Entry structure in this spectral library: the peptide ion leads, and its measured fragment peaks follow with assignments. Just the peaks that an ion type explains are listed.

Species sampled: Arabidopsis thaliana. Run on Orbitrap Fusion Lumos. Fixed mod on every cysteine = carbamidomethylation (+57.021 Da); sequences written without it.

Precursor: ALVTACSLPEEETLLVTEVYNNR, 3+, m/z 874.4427
136.075	6	Y immonium
157.133	11	a2
173.128	5	int. VT-CO
175.119	6	y1
183.113	4	int. VT-H2O
185.129	16	b2
185.165	3	int. LV-CO
187.144	3	int. TL-CO
201.123	8	int. VT
211.144	5	int. LP
213.159	4	int. LV
215.139	5	int. TL
227.103	3	int. PE
227.175	4	int. LL
231.097	8	int. ET
284.197	13	b3
314.207	3	int. LVT
356.147	3	int. PEE
367.234	5	b4-H2O
385.245	7	b4
403.205	12	y3
438.272	8	b5-H2O
456.281	9	b5
485.188	12	int. PEEE
566.269	41	y4
586.234	7	int. PEEET
616.311	5	b6
648.313	4	y5-NH3
665.337	29	y5
685.331	5	b7-H2O
699.318	9	int. PEEETL
703.338	6	b7
794.381	44	y6
798.419	15	b8-H2O
816.430	23	b8
878.393	7	y7-NH3
895.427	100	y7
976.484	5	y8-H2O
977.466	5	y8-NH3
994.496	73	y8
1107.580	38	y9
1383.643	8	b13-H2O
1384.649	10	b13-H2O isotope
ID confidence: secure

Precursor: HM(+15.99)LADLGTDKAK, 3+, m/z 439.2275
110.072	34	H immonium
129.102	73	y1-H2O
130.086	18	y1-NH3
147.113	20	y1
200.139	4	y2-H2O
201.123	9	y2-NH3
218.150	13	y2
221.104	11	b2-CH4SO
235.115	7	b4(2+)
281.663	9	y5(2+)
285.101	28	b2
301.168	9	y6-H2O(2+)
310.175	11	y6(2+)
334.187	8	b3-CH4SO
346.245	15	y3
357.711	5	y7-H2O(2+)
366.716	6	y7(2+)
380.176	7	b3-H2O
398.184	22	b3
416.214	5	int. TDKA
447.191	9	int. M(+15.99)LAD
461.272	17	y4
469.223	18	b4
520.252	45	b5-CH4SO
562.323	17	y5
584.250	100	b5
601.330	20	y6-H2O
619.341	65	y6
732.424	5	y7
ID confidence: secure

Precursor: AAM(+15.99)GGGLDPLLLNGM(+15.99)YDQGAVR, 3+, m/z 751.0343
136.076	23	Y immonium
143.081	8	b2
175.119	26	y1
183.149	14	int. PL-CO
199.180	9	int. LL-CO
200.140	6	int. LN-CO
205.064	10	int. M(+15.99)G
211.144	18	int. PL
226.118	13	b3-CH4SO
227.175	6	int. LL
228.134	15	int. LN
274.188	16	y2
285.156	7	int. LNG
290.117	15	b3
319.107	6	int. NGM(+15.99)
323.171	7	y6(2+)
324.228	11	int. PLL
326.171	9	int. LDP
345.225	8	y3
402.246	27	y4
478.218	6	y8(2+)
513.275	10	y5-NH3
530.305	49	y5
563.751	6	y10(2+)
574.262	14	b7
620.296	6	y11(2+)
625.295	12	b8-CH4SO
645.332	49	y6
668.322	8	y12-NH3(2+)
671.282	21	b8-H2O
689.293	74	b8
781.906	10	y14(2+)
786.341	15	b9
808.396	71	y7
835.433	9	b10-CH4SO
881.422	8	b10-H2O
891.430	10	y8-CH4SO
899.430	100	b10
948.444	31	y9-CH4SO
955.427	18	y8
1012.451	37	y9
1012.515	21	b11
1062.495	48	y10-CH4SO
1081.533	7	y21-H2O(2+)
1109.471	22	y10-NH3
1125.599	8	b12
1126.494	86	y10
1175.584	23	y11-CH4SO
1176.572	9	y11-CH4SO isotope
1222.553	26	y11-NH3
1239.578	38	y11
1335.636	9	y12-NH3
1336.644	9	y12-NH3 isotope
1352.660	10	y12
ID confidence: secure

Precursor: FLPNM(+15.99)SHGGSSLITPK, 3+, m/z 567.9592
110.072	13	H immonium
120.081	62	F immonium
129.103	38	y1-H2O
130.086	6	y1-NH3
147.113	14	y1
226.155	7	y2-H2O
233.165	76	a2
244.166	44	y2
261.160	17	b2
345.214	14	y3
446.171	4	int. PNM(+15.99)S
481.242	45	y14(3+)
672.832	19	y13(2+)
689.364	27	y14-CH4SO(2+)
712.357	11	y14-H2O(2+)
721.360	100	y14(2+)
859.491	7	y9
996.545	5	y10
1083.588	5	y11
ID confidence: secure

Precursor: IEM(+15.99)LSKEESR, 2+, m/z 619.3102
175.119	17	y1
215.139	17	a2
243.134	22	b2
262.151	42	y2
390.168	24	b3
466.245	20	y8-CH4SO(2+)
498.245	38	y8(2+)
562.763	26	y9(2+)
587.309	100	parent-CH4SO(2+)
648.325	18	y5
717.354	14	y6-H2O
735.363	43	y6
848.447	32	y7
ID confidence: secure